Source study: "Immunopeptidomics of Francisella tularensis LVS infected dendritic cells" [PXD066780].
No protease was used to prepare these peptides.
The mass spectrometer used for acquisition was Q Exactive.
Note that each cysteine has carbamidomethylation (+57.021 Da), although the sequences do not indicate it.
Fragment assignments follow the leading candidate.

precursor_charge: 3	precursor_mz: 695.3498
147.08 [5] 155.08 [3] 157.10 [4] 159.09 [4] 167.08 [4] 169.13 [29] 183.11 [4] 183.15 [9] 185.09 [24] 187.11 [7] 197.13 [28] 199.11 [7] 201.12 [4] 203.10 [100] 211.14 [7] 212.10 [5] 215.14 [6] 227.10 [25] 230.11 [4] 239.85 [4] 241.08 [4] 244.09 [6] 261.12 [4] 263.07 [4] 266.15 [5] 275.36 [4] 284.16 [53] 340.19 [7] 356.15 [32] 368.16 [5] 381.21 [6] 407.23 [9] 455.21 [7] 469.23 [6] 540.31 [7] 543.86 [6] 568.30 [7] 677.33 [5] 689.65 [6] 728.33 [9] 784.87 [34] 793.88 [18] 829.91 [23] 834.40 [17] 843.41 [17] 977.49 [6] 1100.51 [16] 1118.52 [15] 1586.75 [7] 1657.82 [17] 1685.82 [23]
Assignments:
* 203.10 = y(2)+ +SP
* 211.14 = b(2)+ +LP
* 340.19 = b(3)+ +E
* 469.23 = b(4)+ +E
* 568.30 = b(5)+ +V
* 1586.75 = b(15)+
* 793.88 = b(15)++
* 1685.82 = b(16)+ +V
* 843.41 = b(16)++
* 185.09 = y(2)-H2O+
* 284.16 = y(3)-H2O+
* 381.21 = y(4)-H2O+
* 784.87 = b(15)-H2O++
* 834.40 = b(16)-H2O++
* 183.15 = a(2)+
* 540.31 = a(5)+
* 1657.82 = a(16)+
* 157.10 = int. VG
* 169.13 = int. VP-CO
* 187.11 = int. SV
* 197.13 = int. VP
* 199.11 = int. PE-CO
* 227.10 = int. PE
* 356.15 = int. PEE
* 455.21 = int. PEEV
Peptide call: LPEEVGEYRQPSGGSVPVSP
Confidence in the match: 90%
Modified residues: none
Molecular formula: C91H142N24O32
Theoretical neutral mass: 2083.0222 Da
Error: +2.6 ppm
Explained intensity: 74%
Cleavages seen: 7 of 19
Order taken from the database: L1-P2, G6-S15, P17-V18, S19-P20